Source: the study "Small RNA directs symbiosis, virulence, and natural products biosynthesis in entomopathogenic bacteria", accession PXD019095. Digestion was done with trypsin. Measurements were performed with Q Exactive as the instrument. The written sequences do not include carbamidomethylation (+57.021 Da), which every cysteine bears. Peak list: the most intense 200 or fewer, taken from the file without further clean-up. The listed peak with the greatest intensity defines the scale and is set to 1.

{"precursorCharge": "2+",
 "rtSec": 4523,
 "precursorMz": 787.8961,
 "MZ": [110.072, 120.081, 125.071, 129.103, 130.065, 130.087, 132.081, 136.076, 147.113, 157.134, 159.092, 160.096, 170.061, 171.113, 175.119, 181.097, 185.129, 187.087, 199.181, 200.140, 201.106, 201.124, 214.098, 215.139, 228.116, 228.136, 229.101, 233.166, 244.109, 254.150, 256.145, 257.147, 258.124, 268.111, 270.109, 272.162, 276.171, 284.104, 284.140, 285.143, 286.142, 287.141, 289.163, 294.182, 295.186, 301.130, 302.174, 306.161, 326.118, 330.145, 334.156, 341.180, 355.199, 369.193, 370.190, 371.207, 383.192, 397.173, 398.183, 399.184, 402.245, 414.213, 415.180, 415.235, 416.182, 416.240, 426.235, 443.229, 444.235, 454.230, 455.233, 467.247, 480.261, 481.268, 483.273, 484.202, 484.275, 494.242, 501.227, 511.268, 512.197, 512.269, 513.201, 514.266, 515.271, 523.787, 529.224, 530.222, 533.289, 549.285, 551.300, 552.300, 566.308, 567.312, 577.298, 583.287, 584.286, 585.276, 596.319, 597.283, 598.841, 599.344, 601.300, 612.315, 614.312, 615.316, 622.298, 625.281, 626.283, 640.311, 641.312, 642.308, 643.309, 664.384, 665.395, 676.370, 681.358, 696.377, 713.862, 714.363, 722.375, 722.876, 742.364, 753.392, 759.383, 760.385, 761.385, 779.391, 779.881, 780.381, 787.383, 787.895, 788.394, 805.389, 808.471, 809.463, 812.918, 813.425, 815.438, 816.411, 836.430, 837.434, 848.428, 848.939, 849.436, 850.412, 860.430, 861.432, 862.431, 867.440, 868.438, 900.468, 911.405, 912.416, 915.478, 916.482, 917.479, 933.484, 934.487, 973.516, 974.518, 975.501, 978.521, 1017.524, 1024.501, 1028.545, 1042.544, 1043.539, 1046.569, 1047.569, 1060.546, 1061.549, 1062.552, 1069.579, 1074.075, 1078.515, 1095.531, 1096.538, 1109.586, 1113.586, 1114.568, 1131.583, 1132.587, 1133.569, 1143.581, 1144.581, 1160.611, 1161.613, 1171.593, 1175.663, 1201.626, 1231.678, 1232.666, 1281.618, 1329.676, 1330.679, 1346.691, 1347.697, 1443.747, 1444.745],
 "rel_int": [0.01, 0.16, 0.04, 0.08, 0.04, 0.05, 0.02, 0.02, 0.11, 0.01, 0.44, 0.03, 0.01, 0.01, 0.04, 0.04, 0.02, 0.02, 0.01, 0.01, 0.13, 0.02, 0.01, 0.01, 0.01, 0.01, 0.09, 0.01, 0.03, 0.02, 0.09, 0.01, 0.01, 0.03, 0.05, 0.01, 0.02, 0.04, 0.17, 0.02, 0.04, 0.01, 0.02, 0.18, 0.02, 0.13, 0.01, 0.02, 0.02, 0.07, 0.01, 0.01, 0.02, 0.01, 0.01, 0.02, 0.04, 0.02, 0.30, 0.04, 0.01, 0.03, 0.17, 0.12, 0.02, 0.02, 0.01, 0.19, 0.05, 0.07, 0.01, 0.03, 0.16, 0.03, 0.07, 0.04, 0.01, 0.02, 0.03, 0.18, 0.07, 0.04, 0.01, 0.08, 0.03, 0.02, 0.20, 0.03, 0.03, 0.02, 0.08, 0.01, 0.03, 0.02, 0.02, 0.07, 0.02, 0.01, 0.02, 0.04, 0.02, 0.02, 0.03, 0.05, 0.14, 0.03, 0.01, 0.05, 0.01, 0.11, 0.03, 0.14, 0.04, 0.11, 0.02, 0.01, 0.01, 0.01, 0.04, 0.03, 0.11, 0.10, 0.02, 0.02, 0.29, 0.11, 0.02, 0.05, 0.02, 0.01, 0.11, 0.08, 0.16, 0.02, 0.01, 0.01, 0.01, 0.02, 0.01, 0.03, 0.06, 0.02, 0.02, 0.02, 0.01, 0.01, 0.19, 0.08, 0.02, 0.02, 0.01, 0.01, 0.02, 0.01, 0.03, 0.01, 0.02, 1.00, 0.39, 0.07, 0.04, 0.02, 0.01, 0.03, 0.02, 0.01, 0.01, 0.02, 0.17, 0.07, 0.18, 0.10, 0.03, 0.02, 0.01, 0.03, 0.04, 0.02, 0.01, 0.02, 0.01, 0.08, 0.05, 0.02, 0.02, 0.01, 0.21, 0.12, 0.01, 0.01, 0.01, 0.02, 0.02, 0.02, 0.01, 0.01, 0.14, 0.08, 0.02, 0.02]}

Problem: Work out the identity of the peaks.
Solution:
| m/z | ion |
|---|---|
| 120.08 | imm F |
| 129.10 | y1-H2O |
| 130.09 | y1-NH3 |
| 147.11 | y1 |
| 157.13 | int LA-CO |
| 159.09 | imm W |
| 160.10 | imm W M+1 |
| 185.13 | int LA |
| 200.14 | int NL-CO |
| 201.11 | a2 |
| 228.14 | int NL |
| 229.10 | b2 |
| 256.15 | int PW-CO |
| 257.15 | int PW-CO M+1 |
| 258.12 | int AW |
| 270.11 | int PGD |
| 276.17 | y2-H2O |
| 284.14 | int PW |
| 285.14 | int PW M+1 |
| 286.14 | int GDL |
| 287.14 | int GDL M+1 |
| 294.18 | y2 |
| 295.19 | y2 M+1 |
| 301.13 | int WN |
| 306.16 | int WF-CO |
| 334.16 | int WF |
| 371.21 | int LAW |
| 383.19 | int LPGD |
| 397.17 | b3-H2O |
| 398.18 | int PWN |
| 399.18 | int PWN M+1 |
| 414.21 | int WNL |
| 415.18 | b3 |
| 416.18 | b3 M+1 |
| 454.23 | int PGDLA |
| 455.23 | int PGDLA M+1 |
| 467.25 | y8^2 |
| 480.26 | y3 |
| 481.27 | y3 M+1 |
| 501.23 | a4 |
| 511.27 | int PWNL |
| 512.20 | b4-NH3 |
| 512.27 | int PWNL M+1 |
| 513.20 | b4-NH3 M+1 |
| 523.79 | y9^2 |
| 529.22 | b4 |
| 530.22 | b4 M+1 |
| 533.29 | y4-H2O |
| 551.30 | y4 |
| 552.30 | y4 M+1 |
| 614.31 | a5 |
| 615.32 | a5 M+1 |
| 625.28 | b5-NH3 |
| 626.28 | b5-NH3 M+1 |
| 640.31 | int PGDLAW |
| 641.31 | int PGDLAW M+1 |
| 642.31 | b5 |
| 643.31 | b5 M+1 |
| 664.38 | y5 |
| 665.40 | y5 M+1 |
| 713.86 | y12-NH3^2 |
| 714.36 | y12-NH3^2 M+1 |
| 722.38 | y12^2 |
| 722.88 | y12^2 M+1 |
| 787.90 | precursor^2 |
| 836.43 | y7 |
| 837.43 | y7 M+1 |
| 911.41 | b8 |
| 912.42 | b8 M+1 |
| 915.48 | y8-H2O |
| 916.48 | y8-H2O M+1 |
| 933.48 | y8 |
| 934.49 | y8 M+1 |
| 1024.50 | b9 |
| 1046.57 | y9 |
| 1047.57 | y9 M+1 |
| 1095.53 | b10 |
| 1096.54 | b10 M+1 |
| 1143.58 | y10-NH3 |
| 1144.58 | y10-NH3 M+1 |
| 1160.61 | y10 |
| 1161.61 | y10 M+1 |
| 1281.62 | b11 |
| 1329.68 | y11-NH3 |
| 1330.68 | y11-NH3 M+1 |
| 1346.69 | y11 |
| 1347.70 | y11 M+1 |
| 1443.75 | y12 |
| 1444.75 | y12 M+1 |

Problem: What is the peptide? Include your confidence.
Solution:
1) MPWNLPGDLAWFK (confidence 99%)

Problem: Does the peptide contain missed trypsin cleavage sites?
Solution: Count: 0.